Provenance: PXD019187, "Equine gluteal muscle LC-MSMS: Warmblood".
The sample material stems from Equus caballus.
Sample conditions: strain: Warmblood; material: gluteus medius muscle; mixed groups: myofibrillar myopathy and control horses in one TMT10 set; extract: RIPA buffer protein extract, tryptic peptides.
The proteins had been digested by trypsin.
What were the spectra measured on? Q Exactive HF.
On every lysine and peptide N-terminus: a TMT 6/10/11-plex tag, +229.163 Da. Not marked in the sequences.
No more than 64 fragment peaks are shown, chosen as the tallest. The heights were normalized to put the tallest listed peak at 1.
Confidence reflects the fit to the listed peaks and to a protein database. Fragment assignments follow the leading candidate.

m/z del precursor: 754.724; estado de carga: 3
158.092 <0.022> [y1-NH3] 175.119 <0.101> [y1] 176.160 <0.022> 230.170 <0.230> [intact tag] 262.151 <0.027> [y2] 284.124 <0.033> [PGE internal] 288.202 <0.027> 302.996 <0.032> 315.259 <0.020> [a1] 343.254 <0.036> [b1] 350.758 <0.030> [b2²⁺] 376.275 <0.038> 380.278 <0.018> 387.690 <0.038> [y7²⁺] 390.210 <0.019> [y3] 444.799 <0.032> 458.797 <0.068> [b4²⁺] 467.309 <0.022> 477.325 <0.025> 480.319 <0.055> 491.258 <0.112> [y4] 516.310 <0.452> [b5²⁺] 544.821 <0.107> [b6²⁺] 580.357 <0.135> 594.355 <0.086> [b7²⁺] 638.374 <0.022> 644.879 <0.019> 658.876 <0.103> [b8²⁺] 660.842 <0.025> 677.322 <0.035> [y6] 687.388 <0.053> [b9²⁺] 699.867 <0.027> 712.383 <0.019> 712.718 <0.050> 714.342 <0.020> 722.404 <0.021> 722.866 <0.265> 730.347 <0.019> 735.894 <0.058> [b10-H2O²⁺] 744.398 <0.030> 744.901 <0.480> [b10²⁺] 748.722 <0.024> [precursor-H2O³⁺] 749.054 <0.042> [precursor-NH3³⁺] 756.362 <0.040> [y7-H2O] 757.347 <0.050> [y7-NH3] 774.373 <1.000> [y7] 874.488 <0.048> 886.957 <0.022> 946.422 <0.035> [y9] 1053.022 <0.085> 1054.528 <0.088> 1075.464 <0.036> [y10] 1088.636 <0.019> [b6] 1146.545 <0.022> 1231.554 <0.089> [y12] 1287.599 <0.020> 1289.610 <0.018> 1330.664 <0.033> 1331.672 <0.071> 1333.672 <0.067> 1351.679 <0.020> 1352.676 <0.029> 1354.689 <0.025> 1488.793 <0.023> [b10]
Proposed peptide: LKSEDGVEGDPGETQSR, probability 99%
Modified residues: only the fixed ones; Chemical formula: C88[13C]8H158N24[15N]2O36; Calculated mass: 2261.1541 Da; Share of listed intensity explained: 70%; Protein match: AHNAK nucleoprotein (AHNAK, A0A3Q2HJF2); Protein positions: 134-150; Stretches of unproven order: S3-E4, G12-E13